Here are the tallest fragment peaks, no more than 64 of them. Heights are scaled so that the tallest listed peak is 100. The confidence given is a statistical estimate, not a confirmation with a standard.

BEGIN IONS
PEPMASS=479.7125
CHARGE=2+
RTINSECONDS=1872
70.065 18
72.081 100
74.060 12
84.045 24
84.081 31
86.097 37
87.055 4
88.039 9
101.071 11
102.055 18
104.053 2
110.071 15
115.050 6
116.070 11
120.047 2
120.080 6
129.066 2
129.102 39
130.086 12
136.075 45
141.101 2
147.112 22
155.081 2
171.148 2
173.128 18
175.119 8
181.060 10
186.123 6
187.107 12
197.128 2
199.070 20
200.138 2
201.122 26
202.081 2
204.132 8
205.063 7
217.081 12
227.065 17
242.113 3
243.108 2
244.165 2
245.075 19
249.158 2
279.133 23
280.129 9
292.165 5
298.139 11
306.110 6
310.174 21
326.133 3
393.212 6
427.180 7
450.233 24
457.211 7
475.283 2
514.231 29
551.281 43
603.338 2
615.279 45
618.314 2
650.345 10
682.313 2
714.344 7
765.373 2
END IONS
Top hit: EDVTGM(ox)YK
Match confidence: 0.99
Close rivals: -
Mods: oxidation on M6
Molecular formula: C40H63N9O16S
Bonds covered: 6 of 7
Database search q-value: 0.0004
From protein: protein-glutamine gamma-glutamyltransferase (MEDL_66631, A0A8S3VN96)
Protein positions: 547-554
Annotated peaks: [(72.081, "immonium V"), (74.060, "immonium T"), (84.045, "immonium E-18"), (84.081, "immonium K-17"), (88.039, "immonium D"), (102.055, "a1"), (104.053, "immonium M"), (129.102, "y1-18"), (130.086, "y1-17"), (136.075, "immonium Y"), (147.112, "y1"), (173.128, "internal VT-28"), (201.122, "internal VT"), (205.063, "internal GM(ox)"), (217.081, "a2"), (227.065, "b2-18"), (245.075, "b2"), (292.165, "y2-18"), (306.110, "internal TGM(ox)"), (310.174, "y2"), (326.133, "b3-18"), (393.212, "y3-64"), (427.180, "b4-18"), (450.233, "y4-64"), (457.211, "y3"), (514.231, "y4"), (551.281, "y5-64"), (615.279, "y5"), (650.345, "y6-64"), (714.344, "y6"), (765.373, "y7-64")]

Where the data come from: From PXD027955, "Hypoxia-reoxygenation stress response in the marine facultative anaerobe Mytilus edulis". Organism of origin: Mytilus edulis. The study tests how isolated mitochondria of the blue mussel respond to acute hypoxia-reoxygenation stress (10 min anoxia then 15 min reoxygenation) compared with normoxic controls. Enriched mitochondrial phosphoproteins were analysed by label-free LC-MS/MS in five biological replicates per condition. enzyme=trypsin. The mass spectrometer used for acquisition was Q Exactive.